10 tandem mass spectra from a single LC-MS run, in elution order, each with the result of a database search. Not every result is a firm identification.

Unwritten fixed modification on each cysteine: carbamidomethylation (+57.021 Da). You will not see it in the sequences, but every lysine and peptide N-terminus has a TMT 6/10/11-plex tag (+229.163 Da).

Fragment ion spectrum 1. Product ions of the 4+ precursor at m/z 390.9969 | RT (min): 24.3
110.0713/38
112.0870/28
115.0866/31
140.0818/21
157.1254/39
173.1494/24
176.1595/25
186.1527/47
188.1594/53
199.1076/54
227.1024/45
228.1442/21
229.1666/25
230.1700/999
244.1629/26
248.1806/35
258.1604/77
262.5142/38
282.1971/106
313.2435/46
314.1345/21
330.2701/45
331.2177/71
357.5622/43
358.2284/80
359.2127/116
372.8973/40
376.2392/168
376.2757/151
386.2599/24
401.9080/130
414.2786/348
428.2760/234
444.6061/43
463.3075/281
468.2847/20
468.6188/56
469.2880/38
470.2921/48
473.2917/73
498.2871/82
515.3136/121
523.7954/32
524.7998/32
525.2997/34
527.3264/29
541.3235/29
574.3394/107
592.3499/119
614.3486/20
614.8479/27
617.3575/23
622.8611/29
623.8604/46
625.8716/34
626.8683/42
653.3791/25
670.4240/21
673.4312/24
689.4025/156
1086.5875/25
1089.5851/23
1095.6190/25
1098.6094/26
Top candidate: ERKPESK
Confidence: high
Molecular formula: C60[13C]12H124N15[15N]3O19 | Calculated mass: 1559.9604 Da | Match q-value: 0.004
Peak identities:
ion	m/z
y1	376.28
y2	463.31
y3	592.35
y4	689.40
b1	359.21
b2	515.31
b2++	258.16
y3-H2O	574.34
b2-NH3	498.29
b3-NH3++	428.28
b5-NH3++	541.32
a1	331.22
int. PES	314.13
imm(R-NH3)	112.09
tag ion	230.17

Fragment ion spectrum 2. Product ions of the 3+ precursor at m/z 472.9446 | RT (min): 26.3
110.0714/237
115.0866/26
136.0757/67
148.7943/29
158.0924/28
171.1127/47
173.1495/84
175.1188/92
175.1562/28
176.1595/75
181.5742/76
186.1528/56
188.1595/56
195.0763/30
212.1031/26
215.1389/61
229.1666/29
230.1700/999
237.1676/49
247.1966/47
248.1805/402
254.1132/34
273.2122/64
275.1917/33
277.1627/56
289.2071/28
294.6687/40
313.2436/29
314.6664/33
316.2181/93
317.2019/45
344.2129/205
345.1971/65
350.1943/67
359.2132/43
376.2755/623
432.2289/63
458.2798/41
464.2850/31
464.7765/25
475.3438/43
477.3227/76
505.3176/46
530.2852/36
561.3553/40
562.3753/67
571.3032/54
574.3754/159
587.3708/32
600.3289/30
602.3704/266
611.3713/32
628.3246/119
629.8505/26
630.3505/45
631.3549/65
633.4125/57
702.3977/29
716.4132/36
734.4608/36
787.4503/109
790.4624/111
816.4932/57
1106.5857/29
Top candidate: SDRGPTPTK
Confidence: moderate
Peak identities:
ion	m/z
y1	376.28
y2	477.32
y3	574.38
b1	317.20
b2	432.23
b3++	294.67
b3-NH3	571.30
b4-NH3	628.32
b4-NH3++	314.67
a1	289.21
tag ion	230.17

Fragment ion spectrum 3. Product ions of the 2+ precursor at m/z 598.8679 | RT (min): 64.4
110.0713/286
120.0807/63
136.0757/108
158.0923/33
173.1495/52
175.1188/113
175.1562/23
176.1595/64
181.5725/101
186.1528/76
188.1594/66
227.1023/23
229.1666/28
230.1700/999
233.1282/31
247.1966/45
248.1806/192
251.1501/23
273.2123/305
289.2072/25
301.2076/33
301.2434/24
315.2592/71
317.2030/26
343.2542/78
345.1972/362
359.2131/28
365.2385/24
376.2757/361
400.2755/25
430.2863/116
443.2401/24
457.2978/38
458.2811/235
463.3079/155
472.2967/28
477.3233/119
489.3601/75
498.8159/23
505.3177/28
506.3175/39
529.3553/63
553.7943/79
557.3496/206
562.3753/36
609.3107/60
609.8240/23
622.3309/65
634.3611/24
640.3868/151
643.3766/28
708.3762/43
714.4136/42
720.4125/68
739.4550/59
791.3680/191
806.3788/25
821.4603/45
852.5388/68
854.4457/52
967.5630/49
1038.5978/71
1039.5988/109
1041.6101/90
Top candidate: no peptide assigned

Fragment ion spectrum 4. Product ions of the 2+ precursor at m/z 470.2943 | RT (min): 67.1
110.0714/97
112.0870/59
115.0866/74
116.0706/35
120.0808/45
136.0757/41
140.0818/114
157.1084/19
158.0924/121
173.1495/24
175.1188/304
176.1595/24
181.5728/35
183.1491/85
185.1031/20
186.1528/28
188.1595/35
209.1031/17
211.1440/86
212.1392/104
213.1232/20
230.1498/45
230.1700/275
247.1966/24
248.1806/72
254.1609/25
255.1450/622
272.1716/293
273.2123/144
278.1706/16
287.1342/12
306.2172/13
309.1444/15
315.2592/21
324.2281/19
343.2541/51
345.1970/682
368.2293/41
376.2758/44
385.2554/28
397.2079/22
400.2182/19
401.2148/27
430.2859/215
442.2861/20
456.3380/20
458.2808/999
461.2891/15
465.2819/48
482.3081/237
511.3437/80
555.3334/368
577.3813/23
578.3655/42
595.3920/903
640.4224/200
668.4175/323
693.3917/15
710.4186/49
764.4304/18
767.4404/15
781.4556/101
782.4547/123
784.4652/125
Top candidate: no peptide assigned

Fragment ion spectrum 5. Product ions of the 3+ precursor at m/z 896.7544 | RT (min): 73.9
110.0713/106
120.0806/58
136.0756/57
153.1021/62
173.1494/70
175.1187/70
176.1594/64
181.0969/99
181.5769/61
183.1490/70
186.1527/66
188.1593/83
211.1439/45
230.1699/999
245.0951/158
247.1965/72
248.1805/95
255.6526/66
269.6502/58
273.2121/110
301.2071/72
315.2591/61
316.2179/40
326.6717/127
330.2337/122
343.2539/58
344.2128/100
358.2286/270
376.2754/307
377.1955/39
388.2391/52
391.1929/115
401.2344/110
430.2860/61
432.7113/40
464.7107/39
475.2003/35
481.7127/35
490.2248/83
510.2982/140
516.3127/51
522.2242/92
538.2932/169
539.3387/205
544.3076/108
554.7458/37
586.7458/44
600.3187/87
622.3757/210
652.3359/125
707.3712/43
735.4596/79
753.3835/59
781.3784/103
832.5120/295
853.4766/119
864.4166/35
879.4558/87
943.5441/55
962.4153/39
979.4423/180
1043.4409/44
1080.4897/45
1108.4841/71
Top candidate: no reliable match

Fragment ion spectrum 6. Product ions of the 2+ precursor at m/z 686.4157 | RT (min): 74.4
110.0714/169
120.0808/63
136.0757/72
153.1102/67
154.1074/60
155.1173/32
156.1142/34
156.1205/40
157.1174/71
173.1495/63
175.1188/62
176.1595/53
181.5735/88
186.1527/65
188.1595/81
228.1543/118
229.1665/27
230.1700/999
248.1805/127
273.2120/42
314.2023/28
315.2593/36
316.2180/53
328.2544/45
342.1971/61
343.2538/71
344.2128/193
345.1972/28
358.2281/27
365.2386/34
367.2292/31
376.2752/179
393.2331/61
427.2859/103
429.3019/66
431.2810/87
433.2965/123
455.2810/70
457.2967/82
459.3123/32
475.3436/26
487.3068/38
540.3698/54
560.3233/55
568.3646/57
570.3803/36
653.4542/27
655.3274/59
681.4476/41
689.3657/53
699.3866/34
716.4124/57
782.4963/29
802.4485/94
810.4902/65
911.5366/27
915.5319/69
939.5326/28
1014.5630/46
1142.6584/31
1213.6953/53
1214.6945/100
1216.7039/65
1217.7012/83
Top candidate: NLPEDVVK
Confidence: low
Peak identities:
ion	m/z
y1	376.28
y2	475.34
y6	915.53
b1	344.21
b2	457.30
a1	316.22
a2	429.30
tag ion	230.17

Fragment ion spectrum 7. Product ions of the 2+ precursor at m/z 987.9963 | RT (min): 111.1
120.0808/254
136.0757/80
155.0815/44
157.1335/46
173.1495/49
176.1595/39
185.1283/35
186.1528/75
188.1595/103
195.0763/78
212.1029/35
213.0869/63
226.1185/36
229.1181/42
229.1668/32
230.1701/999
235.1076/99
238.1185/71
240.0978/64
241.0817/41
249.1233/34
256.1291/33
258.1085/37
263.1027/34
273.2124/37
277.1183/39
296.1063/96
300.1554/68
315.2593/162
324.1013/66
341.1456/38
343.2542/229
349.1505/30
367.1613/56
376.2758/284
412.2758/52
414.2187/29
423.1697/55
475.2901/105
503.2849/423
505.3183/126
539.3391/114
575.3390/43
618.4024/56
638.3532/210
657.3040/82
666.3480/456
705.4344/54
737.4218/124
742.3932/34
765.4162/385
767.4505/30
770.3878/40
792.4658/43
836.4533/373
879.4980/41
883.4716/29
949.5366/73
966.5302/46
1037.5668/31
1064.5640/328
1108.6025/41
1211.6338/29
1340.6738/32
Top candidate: none found

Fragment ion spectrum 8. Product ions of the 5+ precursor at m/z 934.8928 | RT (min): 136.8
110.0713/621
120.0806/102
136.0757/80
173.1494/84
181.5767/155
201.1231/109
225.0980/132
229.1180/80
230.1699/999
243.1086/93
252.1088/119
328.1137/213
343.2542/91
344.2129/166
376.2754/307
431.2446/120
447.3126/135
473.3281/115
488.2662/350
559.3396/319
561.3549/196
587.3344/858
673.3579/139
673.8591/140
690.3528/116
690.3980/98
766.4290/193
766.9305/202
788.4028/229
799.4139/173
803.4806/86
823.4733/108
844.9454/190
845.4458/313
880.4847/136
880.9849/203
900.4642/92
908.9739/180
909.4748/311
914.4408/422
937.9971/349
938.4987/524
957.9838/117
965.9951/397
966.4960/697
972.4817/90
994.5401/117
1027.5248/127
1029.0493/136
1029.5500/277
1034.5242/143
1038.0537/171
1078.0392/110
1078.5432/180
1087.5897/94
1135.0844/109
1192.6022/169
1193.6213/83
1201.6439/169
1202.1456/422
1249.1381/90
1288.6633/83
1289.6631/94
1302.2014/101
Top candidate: no peptide assigned

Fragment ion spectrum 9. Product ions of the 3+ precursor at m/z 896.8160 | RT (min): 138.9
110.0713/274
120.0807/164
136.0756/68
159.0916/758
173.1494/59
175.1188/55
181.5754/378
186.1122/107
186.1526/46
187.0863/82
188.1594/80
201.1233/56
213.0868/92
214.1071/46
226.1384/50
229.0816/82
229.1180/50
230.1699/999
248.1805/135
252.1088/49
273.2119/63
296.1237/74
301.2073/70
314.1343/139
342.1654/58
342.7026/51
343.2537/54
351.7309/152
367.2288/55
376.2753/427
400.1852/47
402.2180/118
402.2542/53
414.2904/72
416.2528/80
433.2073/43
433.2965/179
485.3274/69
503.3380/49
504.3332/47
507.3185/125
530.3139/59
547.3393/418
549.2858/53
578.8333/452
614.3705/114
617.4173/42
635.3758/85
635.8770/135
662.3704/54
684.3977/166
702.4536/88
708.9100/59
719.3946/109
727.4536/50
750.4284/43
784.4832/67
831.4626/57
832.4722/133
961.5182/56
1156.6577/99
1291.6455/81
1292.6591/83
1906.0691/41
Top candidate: no confident match

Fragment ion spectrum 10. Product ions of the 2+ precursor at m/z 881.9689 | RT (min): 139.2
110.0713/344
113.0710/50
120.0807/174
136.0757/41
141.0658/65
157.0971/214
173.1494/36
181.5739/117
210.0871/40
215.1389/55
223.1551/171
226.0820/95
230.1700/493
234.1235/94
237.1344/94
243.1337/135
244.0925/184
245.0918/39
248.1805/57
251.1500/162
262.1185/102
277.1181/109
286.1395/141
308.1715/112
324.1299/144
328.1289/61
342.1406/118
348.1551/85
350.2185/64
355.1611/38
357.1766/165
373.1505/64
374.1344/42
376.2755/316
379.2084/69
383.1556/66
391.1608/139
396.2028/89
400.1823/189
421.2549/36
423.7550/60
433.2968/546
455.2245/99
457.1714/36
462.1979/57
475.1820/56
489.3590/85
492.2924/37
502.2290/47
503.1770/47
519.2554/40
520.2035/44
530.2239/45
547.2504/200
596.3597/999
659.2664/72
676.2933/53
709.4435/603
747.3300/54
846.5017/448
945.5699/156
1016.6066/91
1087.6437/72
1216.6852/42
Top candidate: IRAEVFNALDDDR
Confidence: very low
Peak identities:
ion	m/z
y4	520.20
b6	945.57
y4-NH3	503.18
imm(F)	120.08
tag ion	230.17

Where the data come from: The sample comes from Mus musculus. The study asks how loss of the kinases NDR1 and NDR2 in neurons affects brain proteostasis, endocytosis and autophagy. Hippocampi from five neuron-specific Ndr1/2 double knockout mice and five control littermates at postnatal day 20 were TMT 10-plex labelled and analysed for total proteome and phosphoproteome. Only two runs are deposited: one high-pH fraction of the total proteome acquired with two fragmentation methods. The protease used was trypsin. Instrument used: Orbitrap Eclipse. Fragmentation used: HCD.